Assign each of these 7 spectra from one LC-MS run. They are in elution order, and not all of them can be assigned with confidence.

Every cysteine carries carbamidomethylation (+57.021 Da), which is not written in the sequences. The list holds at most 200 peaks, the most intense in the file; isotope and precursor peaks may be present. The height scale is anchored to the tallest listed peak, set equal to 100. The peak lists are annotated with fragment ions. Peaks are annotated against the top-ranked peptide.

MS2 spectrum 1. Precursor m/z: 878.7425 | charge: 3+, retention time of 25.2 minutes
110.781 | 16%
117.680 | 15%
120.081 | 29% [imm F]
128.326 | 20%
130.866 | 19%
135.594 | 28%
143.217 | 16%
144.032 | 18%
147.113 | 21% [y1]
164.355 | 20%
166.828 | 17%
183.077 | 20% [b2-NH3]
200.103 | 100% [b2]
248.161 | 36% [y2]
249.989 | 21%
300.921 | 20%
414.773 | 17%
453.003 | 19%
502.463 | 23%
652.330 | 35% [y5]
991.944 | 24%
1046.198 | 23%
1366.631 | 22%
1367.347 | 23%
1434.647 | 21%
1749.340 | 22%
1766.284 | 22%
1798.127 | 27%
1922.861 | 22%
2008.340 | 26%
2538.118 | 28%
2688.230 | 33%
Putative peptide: AQLHEERQDSQTENSDIFQETK at M+1
Estimated confidence: 60%
Could also be: something unlisted - 40%
Precursor neutral mass: 2633.206 Da (M+1 peak)

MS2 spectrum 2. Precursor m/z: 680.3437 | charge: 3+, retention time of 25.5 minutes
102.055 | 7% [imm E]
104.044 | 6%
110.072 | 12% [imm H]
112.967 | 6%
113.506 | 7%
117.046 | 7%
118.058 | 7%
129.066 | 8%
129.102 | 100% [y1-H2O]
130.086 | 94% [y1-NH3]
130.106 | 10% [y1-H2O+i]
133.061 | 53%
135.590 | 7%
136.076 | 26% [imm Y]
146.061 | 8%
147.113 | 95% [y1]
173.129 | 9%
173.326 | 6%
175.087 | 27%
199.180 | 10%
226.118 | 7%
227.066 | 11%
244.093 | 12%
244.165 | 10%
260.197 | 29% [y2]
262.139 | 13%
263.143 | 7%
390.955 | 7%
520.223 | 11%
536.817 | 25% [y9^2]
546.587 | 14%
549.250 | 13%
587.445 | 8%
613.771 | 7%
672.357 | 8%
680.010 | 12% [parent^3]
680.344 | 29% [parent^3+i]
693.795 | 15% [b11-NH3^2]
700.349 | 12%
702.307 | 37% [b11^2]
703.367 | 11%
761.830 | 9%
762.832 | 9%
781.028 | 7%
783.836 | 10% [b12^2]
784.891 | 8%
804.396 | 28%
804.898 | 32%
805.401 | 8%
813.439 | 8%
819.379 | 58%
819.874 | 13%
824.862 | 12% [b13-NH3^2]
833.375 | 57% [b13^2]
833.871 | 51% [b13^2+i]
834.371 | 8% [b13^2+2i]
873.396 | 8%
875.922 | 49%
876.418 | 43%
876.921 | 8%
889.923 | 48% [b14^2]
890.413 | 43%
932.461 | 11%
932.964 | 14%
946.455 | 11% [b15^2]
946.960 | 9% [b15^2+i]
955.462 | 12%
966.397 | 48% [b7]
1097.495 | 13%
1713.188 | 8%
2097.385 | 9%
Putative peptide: IERCEYDGSHRYVILK at M+1
Estimated confidence: 90%
Modifications: only the fixed ones; Precursor neutral mass: 2038.009 Da (M+1 peak)

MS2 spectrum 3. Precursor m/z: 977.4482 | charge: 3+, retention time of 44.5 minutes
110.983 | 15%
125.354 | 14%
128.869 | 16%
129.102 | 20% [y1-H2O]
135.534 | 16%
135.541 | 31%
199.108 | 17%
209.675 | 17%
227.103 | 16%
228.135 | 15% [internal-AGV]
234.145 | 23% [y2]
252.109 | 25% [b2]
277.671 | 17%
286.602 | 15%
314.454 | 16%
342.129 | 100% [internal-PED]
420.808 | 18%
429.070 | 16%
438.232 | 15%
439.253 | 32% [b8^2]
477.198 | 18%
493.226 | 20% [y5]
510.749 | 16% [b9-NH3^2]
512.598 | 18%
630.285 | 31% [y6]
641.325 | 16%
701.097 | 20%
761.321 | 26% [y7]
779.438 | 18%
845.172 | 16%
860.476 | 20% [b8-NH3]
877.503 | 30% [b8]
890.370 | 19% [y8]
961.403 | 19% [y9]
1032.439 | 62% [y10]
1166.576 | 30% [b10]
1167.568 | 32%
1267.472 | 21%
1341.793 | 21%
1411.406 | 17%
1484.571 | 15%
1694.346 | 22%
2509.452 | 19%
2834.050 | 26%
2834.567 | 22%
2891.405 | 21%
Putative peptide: NHARVTVVCEPEDYAGVAAEMHGSDSK at M+1
Estimated confidence: 90%
Modifications: only the fixed ones; Precursor neutral mass: 2929.323 Da (M+1 peak)

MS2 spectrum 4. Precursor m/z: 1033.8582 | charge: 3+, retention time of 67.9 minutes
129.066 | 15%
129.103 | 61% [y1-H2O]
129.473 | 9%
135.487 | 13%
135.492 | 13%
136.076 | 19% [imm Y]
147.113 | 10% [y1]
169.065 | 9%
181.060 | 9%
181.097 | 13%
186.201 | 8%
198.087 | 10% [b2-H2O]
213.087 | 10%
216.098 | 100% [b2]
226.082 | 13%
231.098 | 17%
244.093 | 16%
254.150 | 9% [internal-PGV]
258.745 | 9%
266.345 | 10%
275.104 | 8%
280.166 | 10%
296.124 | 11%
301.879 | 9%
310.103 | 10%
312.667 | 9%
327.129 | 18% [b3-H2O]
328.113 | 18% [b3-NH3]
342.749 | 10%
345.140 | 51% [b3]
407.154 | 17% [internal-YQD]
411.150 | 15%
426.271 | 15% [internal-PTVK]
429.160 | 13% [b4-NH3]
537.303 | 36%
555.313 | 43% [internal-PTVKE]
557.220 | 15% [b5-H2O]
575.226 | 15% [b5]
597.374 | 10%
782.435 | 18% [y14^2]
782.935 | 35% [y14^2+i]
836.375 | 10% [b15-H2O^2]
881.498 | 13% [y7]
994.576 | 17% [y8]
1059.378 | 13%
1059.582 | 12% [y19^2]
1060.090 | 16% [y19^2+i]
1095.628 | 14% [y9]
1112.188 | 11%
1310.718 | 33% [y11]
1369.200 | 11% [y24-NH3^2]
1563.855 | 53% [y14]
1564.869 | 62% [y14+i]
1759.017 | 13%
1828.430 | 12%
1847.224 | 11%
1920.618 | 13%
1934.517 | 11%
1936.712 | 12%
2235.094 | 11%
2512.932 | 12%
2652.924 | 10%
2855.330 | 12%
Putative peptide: TNETEYQDPTVKEPGVNTTLQVRFFGK at M+1
Estimated confidence: 90%
Modifications: none; Precursor neutral mass: 3098.553 Da (M+1 peak)

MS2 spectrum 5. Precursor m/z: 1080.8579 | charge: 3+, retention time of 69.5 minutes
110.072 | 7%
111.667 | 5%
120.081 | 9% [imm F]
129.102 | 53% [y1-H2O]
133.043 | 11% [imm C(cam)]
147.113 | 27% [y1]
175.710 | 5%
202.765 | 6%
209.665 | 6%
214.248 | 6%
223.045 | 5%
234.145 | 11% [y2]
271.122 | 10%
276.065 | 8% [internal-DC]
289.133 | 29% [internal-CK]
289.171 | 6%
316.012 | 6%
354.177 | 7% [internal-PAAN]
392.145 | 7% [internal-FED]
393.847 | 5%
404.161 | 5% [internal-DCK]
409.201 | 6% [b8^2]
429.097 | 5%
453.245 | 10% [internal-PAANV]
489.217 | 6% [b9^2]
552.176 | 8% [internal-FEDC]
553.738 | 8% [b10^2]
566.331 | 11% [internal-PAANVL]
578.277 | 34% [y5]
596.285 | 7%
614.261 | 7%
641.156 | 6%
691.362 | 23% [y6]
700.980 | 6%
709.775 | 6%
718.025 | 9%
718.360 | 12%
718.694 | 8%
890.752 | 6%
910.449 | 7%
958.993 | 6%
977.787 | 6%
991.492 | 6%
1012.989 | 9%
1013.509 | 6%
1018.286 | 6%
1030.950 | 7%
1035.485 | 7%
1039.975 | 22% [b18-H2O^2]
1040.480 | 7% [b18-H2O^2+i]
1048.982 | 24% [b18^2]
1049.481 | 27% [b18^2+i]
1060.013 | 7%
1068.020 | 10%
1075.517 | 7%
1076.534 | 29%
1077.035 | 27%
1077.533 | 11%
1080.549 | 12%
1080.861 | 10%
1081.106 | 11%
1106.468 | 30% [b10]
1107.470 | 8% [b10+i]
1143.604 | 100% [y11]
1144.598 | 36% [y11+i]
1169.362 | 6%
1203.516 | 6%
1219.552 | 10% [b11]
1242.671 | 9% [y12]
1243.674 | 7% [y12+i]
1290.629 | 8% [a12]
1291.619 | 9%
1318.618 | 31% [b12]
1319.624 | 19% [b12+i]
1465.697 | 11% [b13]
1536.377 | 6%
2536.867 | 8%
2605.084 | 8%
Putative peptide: LGMRGSNTCELVFEDCKVPAANVLSQESK at M+1
Estimated confidence: 90%
Modifications: only the fixed ones; Precursor neutral mass: 3239.552 Da (M+1 peak)

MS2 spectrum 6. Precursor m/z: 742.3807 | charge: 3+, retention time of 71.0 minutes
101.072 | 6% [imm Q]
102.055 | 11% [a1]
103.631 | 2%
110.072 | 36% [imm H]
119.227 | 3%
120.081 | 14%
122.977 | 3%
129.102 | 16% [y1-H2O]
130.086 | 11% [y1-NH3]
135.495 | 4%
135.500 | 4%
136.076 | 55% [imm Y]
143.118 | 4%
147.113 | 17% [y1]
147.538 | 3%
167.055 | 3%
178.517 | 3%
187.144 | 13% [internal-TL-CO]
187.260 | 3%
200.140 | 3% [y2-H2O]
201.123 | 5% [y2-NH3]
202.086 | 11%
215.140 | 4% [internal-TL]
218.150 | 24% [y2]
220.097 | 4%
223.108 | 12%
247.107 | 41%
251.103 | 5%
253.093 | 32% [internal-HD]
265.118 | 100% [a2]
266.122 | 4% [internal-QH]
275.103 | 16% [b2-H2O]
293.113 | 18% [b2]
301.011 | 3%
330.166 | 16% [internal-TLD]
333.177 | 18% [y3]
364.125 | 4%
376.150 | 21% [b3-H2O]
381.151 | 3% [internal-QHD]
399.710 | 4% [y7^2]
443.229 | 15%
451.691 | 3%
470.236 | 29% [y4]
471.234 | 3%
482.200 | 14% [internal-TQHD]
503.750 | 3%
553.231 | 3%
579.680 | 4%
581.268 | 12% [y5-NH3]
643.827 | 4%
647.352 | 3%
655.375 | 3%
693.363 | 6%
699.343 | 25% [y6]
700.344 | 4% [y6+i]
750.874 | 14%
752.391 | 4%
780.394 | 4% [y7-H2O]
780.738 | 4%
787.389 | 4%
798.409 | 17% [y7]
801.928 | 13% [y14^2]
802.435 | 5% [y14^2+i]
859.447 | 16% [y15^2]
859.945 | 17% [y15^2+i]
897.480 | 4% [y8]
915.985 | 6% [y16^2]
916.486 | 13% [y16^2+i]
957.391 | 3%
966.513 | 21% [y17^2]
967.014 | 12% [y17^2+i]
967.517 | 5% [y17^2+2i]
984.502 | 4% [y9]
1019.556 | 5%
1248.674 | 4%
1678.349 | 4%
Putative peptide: EYTLDVYRLSSVVTQHDAK at M+1
Estimated confidence: 99%
Modifications: none; Precursor neutral mass: 2224.120 Da (M+1 peak)

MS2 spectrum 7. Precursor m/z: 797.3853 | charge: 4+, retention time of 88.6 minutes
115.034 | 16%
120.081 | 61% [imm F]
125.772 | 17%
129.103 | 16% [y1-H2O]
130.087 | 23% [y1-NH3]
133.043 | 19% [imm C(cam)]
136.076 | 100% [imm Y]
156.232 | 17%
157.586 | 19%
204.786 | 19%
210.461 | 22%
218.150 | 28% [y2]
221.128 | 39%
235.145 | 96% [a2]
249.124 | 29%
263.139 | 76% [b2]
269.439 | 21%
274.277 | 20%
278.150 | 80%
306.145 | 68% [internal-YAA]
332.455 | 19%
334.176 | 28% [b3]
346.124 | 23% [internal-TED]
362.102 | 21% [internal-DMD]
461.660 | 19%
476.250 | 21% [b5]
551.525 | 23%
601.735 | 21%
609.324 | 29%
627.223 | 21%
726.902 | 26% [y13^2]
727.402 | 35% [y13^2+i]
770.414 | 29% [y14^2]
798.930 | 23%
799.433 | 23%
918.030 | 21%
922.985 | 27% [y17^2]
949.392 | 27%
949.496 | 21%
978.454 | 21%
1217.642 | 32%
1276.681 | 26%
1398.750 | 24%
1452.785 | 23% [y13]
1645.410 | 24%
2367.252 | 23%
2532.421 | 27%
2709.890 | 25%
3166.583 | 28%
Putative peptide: VYAAATEDMDCLTFGSPVLMRHLTASEAK at M+2
Estimated confidence: 90%
Modifications: only the fixed ones; Precursor neutral mass: 3185.512 Da (M+2 peak)

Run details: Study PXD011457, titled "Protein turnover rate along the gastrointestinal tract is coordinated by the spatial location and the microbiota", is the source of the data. The sample was obtained from Mus musculus. Epithelial cells were lysed in boiling SDS buffer, digested with LysC by FASP and fractionated by SAX into pH fractions. Mucus samples were prepared by FASP with guanidinium chloride. Analysis was by nanoLC-MS/MS on a Q Exactive. Conditions of this sample: fraction: SAX fraction pH 3. Method used for fragmentation: HCD.